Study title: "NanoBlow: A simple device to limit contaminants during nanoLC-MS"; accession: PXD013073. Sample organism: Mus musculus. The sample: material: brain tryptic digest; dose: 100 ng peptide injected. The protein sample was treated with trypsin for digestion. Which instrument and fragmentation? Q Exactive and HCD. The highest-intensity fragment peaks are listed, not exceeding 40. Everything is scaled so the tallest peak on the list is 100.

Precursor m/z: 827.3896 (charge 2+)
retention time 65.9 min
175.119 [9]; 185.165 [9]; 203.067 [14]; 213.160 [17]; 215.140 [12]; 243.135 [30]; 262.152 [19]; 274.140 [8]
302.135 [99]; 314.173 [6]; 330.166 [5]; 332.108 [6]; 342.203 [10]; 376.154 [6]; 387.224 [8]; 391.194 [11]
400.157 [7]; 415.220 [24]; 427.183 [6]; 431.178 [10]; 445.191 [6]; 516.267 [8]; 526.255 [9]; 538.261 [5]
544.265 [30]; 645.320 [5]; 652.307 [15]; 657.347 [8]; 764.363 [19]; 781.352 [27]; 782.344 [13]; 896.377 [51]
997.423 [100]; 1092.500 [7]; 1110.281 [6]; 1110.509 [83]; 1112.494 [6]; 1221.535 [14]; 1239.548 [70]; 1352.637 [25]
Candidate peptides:
1. SDVLELTDENFESR | very high
Modified residues: none | Molecular formula: C69H108N18O29 | Precursor mass error: +7.1 ppm | Share of listed intensity explained: 88% | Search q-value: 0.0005 | Organism: Mus musculus
Assigned peaks: 175.119 y1+, 262.152 y2+, 391.194 y3+, 538.261 y4+, 652.307 y5+, 781.352 y6+, 896.377 y7+, 997.423 y8+, 1110.509 y9+, 1239.548 y10+, 1352.637 y11+, 203.067 b2+, 302.135 b3+, 415.220 b4+, 544.265 b5+, 657.347 b6+, 1092.500 y9-H2O+, 1221.535 y10-H2O+, 526.255 b5-H2O+, 274.140 a3+, 387.224 a4+, 516.267 a5+, 185.165 internal-VL-CO, 213.160 internal-VL, 215.140 internal-LT, 243.135 internal-LE, 330.166 internal-LTD, 342.203 internal-VLE